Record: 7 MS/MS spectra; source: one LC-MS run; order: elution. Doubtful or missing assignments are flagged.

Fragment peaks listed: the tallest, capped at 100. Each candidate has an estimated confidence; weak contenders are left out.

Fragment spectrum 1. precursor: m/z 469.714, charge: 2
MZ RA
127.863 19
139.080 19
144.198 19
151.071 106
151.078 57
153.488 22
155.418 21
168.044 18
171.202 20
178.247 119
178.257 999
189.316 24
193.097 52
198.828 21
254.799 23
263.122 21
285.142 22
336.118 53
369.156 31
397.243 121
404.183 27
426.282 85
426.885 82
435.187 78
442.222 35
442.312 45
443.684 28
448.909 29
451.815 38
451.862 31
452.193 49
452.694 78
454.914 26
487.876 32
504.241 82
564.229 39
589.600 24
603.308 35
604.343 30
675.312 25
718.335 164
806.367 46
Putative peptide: GYDVEKNN - 0.95
PTMs: none | Formula: C39H59N11O16
Interpreted peaks:
718.335,y6
504.241,y4
435.187,b4
336.118,b3
193.097,a2
806.367,b7
564.229,b5
603.308,y5

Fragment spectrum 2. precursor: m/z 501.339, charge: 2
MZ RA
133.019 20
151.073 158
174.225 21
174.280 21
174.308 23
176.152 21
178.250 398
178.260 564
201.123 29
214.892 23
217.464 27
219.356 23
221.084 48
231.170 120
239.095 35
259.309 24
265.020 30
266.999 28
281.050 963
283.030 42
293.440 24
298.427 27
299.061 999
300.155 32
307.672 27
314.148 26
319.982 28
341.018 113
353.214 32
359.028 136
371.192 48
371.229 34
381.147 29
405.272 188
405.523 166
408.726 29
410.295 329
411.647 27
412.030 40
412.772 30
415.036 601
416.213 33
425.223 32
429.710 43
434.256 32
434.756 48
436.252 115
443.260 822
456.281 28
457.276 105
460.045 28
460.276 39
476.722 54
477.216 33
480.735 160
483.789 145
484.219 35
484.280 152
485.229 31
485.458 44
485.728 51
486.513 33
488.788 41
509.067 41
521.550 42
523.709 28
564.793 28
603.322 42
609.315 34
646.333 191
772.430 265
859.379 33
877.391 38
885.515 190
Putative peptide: unidentified

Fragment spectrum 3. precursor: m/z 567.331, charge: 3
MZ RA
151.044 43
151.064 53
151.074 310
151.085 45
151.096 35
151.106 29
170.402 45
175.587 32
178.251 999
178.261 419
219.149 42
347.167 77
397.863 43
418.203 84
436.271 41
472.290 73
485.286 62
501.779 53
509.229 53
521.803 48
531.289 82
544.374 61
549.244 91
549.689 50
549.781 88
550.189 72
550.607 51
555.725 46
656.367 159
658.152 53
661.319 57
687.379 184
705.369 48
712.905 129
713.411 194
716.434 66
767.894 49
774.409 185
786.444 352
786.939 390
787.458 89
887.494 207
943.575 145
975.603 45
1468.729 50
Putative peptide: no reliable match
Part of the spectrum fits: VFISGVIARGD [z=2] - y3 347.167, y4 418.203, y5 531.289, y7 687.379, b7 716.434, y8 774.409, y9 887.494, b9 943.575

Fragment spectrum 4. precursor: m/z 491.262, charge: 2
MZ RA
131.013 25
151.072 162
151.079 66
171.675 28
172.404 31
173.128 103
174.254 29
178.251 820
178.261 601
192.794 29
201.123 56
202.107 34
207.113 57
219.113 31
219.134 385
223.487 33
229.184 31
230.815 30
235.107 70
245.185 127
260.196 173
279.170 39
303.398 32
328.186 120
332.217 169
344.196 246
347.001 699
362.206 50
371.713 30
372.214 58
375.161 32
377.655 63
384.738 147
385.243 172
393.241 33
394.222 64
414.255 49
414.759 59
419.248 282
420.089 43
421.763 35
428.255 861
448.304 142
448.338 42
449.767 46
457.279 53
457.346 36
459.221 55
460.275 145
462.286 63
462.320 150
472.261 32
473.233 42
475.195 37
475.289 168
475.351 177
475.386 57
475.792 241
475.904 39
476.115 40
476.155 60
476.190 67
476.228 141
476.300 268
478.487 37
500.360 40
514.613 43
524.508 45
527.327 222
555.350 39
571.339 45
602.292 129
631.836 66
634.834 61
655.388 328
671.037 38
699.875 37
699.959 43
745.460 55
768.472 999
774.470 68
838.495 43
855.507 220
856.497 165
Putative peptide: none found

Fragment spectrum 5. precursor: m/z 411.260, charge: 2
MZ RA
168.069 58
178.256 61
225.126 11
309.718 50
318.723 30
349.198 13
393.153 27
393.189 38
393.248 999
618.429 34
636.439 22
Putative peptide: no peptide assigned

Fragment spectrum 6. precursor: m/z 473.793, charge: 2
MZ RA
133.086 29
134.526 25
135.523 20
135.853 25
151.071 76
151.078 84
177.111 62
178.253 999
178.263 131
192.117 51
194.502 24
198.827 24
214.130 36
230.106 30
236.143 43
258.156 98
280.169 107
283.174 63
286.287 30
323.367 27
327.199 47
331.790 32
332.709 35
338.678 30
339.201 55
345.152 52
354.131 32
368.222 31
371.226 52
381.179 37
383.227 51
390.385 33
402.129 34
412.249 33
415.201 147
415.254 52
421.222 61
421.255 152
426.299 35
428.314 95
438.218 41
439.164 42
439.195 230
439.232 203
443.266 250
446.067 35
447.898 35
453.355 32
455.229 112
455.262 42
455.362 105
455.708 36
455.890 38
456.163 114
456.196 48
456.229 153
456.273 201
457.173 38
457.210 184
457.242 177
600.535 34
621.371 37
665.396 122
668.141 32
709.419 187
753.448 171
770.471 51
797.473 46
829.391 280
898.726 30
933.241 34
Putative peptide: no reliable match

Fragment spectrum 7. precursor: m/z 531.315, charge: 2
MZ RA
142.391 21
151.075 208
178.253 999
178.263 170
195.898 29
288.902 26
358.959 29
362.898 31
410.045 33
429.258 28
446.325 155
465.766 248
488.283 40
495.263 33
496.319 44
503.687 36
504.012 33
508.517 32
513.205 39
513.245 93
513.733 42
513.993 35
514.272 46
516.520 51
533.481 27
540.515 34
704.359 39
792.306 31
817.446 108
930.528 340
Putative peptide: none found

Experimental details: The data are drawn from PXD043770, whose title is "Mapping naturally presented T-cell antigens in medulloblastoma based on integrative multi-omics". The sample was taken from Homo sapiens. Immunopeptidomics atlas of medulloblastoma: HLA class I and class II peptides were immunoprecipitated from tumors of patients and sequenced by LC-MS/MS to find tumor-associated antigens, compared against a benign immunopeptidome database and integrated with transcriptomic and epigenetic data. Each tumor gives HLA class I and, for some, class II eluates, often with repeated injections. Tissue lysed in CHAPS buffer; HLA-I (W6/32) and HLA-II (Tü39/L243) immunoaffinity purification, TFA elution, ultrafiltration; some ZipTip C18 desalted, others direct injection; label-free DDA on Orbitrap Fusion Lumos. Conditions of this sample: material: brain tumor tissue; clinical group: medulloblastoma; extract: HLA class I immunoprecipitation (W6/32). The peptides were not produced by a protease digestion step. Fragmentation: CID; instrument: Orbitrap Fusion Lumos.